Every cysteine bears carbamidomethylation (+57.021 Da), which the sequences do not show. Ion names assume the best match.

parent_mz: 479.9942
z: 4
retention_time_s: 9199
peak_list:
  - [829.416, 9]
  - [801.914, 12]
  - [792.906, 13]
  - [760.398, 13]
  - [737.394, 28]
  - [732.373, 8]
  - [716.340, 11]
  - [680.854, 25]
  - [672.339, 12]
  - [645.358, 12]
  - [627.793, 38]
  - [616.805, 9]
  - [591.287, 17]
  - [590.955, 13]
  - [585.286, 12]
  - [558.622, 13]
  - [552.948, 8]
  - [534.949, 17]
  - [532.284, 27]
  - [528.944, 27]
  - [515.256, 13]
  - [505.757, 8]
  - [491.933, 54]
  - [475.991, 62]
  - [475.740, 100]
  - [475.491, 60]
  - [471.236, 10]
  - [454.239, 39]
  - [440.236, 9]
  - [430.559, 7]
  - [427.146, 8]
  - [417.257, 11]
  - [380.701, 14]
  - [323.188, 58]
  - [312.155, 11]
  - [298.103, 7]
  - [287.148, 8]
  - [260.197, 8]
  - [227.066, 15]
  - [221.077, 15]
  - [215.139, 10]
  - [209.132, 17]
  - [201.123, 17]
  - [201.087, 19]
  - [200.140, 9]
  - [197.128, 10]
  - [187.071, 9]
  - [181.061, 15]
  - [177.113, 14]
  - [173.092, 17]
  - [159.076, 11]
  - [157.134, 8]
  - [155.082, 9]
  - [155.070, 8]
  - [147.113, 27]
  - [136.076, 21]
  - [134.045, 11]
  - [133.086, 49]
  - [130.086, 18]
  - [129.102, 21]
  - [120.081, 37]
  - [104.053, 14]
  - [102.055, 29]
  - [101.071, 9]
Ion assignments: 147.113 [y1 +K], 417.257 [y3 +RN], 209.132 [y3^2], 532.284 [y4 +D], 323.188 [y5^2 +L], 760.398 [y6 +D], 380.701 [y6^2], 430.559 [y10^3], 680.854 [y11^2 +A], 454.239 [y11^3], 737.394 [y12^2 +I], 491.933 [y12^3], 801.914 [y13^2 +E], 534.949 [y13^3], 558.622 [y14^3 +A], 590.955 [b15^3], 129.102 [y1-H2O], 130.086 [y1-NH3], 515.256 [y4-NH3], 672.339 [y11-NH3^2], 792.906 [y13-H2O^2], 227.066 [b2-NH3], 298.103 [b3-NH3], 427.146 [b4-NH3], 440.236 [b8-H2O^2], 505.757 [b9-H2O^2], 627.793 [b11-H2O^2], 101.071 [a1], 475.491 [prec-H2O^4], 475.740 [prec-NH3^4], 159.076 [int(DA-CO)], 173.092 [int(AE-CO)], 187.071 [int(DA)], 201.087 [int(AE)], 102.055 [immonium E], 104.053 [immonium M], 475.991 [prec-NH3^4 isotope], 591.287 [b15^3 isotope]
Ranked matches:
1) QDAEIARLMEDLDRNK [0.99]
Modifications: none
Theoretical neutral mass: 1915.9422 Da
Explained intensity: 71%
From protein: Protein S100-A6 (S100A6, P06703)
Organism: Homo sapiens
Residues the ladder does not order: Q1-D2, R7-E10, R14-N15

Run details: Organism(s): Homo sapiens. The sample: material: colorectal tissue, microdissected cells (FFPE); clinical group: cancer. Ions fragmented via HCD.